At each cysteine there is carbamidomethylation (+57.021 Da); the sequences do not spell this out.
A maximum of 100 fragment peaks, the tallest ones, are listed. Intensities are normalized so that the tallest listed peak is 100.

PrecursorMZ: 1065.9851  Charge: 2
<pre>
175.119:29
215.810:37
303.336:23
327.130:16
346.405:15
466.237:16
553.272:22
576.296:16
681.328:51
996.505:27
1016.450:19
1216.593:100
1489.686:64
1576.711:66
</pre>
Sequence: VPDNESGTDGYTTLGASAGYR (confidence 90%)
Modifications: none; Formula: C89H135N25O36; Precursor error: +2.6 ppm; Share of listed intensity explained: 82%; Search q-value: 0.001; Measured neutral mass: 2129.956 Da; Order not fixed by the main ion series: P2-E5, G7-D9, G10-Y11, T12-L14, G15-A16, A18-Y20
What each peak is: 175.12: y1; 466.24: y4; 553.27: y5; 681.33: y7; 996.51: y10; 1216.59: y12; 1489.69: y15; 1576.71: y16; 1016.45: y20^2+; 327.13: internal-PDN

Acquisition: Digestion protease: trypsin. Measurements were performed with Q Exactive HF as the instrument.